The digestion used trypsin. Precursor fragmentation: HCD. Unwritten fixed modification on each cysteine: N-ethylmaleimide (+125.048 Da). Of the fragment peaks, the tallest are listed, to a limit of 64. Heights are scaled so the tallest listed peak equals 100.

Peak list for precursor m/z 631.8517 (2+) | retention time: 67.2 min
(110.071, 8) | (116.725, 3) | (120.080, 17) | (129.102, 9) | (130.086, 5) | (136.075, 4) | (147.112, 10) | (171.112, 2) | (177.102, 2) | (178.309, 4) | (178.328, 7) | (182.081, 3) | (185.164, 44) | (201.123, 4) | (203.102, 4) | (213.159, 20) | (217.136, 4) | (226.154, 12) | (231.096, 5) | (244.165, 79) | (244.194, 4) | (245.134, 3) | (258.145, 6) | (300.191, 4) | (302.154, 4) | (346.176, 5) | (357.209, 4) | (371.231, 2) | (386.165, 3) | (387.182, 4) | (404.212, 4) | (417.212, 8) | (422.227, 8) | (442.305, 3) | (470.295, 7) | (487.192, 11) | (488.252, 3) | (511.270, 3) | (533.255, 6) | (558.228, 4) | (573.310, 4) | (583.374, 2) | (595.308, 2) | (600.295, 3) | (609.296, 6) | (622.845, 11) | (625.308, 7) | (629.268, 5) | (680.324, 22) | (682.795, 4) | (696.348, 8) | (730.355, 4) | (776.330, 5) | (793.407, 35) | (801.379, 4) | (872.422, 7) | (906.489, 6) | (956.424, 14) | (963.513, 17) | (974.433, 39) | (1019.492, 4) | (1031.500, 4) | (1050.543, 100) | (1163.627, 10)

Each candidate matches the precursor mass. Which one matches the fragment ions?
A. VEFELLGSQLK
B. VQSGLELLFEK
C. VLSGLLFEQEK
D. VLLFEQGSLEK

C

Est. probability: 0.99
Labelled peaks:
imm(F): 120.080
y1-H2O: 129.102
y1-NH3: 130.086
y1: 147.112
int. GL: 171.112
a2: 185.164
int. LS: 201.123
b2: 213.159
y2-H2O: 258.145
b3: 300.191
b4: 357.209
int. LSGL: 371.231
y3-NH3: 387.182
y3: 404.212
b5: 470.295
y4: 533.255
y10-H2O(2+): 573.310
b6: 583.374
precursor-H2O(2+): 622.845
y5: 680.324
y6: 793.407
y7: 906.489
y8: 963.513
y9: 1050.543
y10: 1163.627